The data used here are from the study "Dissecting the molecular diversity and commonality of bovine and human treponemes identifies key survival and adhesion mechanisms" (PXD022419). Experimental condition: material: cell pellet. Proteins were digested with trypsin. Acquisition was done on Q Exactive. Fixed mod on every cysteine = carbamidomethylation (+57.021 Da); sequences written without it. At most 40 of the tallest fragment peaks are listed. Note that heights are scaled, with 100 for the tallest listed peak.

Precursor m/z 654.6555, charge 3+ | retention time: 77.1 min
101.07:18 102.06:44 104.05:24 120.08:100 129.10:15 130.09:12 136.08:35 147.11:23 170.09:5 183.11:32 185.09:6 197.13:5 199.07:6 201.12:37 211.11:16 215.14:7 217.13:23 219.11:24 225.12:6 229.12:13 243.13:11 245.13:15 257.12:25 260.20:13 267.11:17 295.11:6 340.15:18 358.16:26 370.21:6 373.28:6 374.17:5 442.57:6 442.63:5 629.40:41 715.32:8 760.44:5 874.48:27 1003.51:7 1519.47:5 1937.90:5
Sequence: EVELEDPFENMGAQLLK
How sure: 99%
Mods: none | Precursor mass error: -0.3 ppm | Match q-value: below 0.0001 | From protein: Chaperonin GroEL (groEL, A0AA87TFM2) | Observed mass: 1960.945 Da | Order not shown by the fragments: E1-V2, L4-D6, P7-F8, G12-Q14
Annotated peaks:
101.07 18 imm. Q
102.06 44 a1+
104.05 24 imm. M
120.08 100 imm. F
129.10 15 y1-H2O+
130.09 12 y1-NH3+
136.08 35 ?
147.11 23 y1+
170.09 5 ?
183.11 32 ?
185.09 6 ?
197.13 5 ?
199.07 6 ?
201.12 37 a2+
211.11 16 b2-H2O+
215.14 7 internal EL-CO
217.13 23 internal PF-CO
219.11 24 ?
225.12 6 internal EL-H2O
229.12 13 b2+
243.13 11 internal EL
245.13 15 internal PF
257.12 25 internal GAQ
260.20 13 y2+
267.11 17 ?
295.11 6 ?
340.15 18 b3-H2O+
358.16 26 b3+
370.21 6 internal GAQL
373.28 6 y3+
374.17 5 internal PFE
442.57 6 ?
442.63 5 ?
629.40 41 y6+
715.32 8 b6+
760.44 5 y7+
874.48 27 y8+
1003.51 7 y9+
1519.47 5 ?
1937.90 5 ?